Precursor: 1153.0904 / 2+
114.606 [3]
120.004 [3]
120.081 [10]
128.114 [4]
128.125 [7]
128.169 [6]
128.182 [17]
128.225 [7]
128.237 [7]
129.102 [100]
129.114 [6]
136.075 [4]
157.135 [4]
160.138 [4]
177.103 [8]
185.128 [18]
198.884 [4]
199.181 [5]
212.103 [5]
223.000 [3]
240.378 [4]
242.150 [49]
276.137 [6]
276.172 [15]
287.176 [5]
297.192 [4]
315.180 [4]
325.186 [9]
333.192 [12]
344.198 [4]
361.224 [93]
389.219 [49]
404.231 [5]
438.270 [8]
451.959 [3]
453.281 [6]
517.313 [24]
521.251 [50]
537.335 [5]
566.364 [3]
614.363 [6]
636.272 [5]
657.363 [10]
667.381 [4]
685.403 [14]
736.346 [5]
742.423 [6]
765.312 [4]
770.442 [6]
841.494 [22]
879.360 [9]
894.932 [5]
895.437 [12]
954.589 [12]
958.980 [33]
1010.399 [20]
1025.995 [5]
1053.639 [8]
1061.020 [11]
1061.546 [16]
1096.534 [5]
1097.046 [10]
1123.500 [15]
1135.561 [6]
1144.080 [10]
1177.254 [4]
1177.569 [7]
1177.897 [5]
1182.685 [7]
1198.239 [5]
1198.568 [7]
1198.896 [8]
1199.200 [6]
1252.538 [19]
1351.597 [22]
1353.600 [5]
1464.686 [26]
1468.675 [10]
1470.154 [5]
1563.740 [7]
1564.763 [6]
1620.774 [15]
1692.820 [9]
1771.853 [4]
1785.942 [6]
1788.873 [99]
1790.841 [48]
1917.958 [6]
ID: LAGFKPAGVIVEIMNEDGSMAR
Certainty: high
Competing matches: n/a
Calculated monoisotopic mass: 2304.1606 Da
Precursor mass error: +2.4 ppm
Intensity explained: 65%
Cleavages seen: 17 of 21
From protein: 3,4-dihydroxy-2-butanone 4-phosphate synthase (ribB, F0RDB2)
Location: 158-179
Taxon: Cellulophaga lytica
Neutral mass: 2304.166 Da
Order not shown by the fragments: G18-R22
Fragment annotation:
521.251	y(5)+
636.272	y(6)+ +D
765.312	y(7)+ +E
879.360	y(8)+ +N
1010.399	y(9)+ +M
1123.500	y(10)+ +I
1252.538	y(11)+ +E
1351.597	y(12)+ +V
1464.686	y(13)+ +I
1563.740	y(14)+ +V
1620.774	y(15)+ +G
1788.873	y(17)+ +PA
894.932	y(17)++
958.980	y(18)++ +K
1061.020	y(20)++ +GF
1096.534	y(21)++ +A
185.128	b(2)+ +LA
242.150	b(3)+ +G
389.219	b(4)+ +F
517.313	b(5)+ +K
614.363	b(6)+ +P
685.403	b(7)+ +A
742.423	b(8)+ +G
841.494	b(9)+ +V
954.589	b(10)+ +I
1053.639	b(11)+ +V
1182.685	b(12)+ +E
1771.853	y(17)-NH3+
667.381	b(7)-H2O+
157.135	a(2)+
361.224	a(4)+
1144.080	parent-H2O++
276.172	internal FK
297.192	internal KPA
325.186	internal PAGV
333.192	internal GFK
404.231	internal AGFK
438.270	internal PAGVI
537.335	internal PAGVIV
120.081	immonium F
129.114	immonium R
1097.046	y(21)++ isotope

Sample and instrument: Organisms in this study: Cellulophaga lytica and Pseudosulfitobacter pseudonitzschiae. The sample: material: cells from agar colonies; medium: RMAR agar (1.2% agar). The digest was prepared with trypsin. Precursors were fragmented using HCD; instrument: Orbitrap Exploris 480.